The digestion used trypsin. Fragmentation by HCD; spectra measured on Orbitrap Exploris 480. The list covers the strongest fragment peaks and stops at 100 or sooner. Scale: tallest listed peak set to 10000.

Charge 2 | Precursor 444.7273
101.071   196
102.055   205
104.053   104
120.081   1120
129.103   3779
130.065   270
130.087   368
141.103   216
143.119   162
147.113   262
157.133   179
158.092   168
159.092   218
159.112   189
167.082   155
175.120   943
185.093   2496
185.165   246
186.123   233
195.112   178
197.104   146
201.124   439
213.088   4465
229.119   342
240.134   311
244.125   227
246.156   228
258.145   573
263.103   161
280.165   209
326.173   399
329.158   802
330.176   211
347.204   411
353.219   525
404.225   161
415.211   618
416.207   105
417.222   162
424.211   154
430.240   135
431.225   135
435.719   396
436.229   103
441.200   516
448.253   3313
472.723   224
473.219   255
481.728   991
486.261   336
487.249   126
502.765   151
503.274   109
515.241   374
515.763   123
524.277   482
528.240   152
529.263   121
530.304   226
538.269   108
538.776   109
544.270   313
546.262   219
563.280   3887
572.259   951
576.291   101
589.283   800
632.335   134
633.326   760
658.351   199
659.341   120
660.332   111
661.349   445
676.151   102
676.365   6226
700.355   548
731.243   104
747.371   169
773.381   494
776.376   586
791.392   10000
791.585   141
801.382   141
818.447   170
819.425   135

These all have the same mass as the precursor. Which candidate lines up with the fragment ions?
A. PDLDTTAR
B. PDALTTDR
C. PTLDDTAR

A, that is, PDLDTTAR. Totals of matched b and y ions: 10 for A, 4 for B and 4 for C.

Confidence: 0.99
Peak labels: 158.092 = y1-NH3; 175.120 = y1; 185.093 = a2; 201.124 = internal DL-CO; 213.088 = b2; 229.119 = internal DL; 246.156 = y2; 326.173 = b3; 330.176 = y3-NH3; 347.204 = y3; 430.240 = y4-H2O; 431.225 = y4-NH3; 435.719 = precursor-H2O++; 441.200 = b4; 448.253 = y4; 563.280 = y5; 658.351 = y6-H2O; 659.341 = y6-NH3; 676.365 = y6; 773.381 = y7-H2O; 791.392 = y7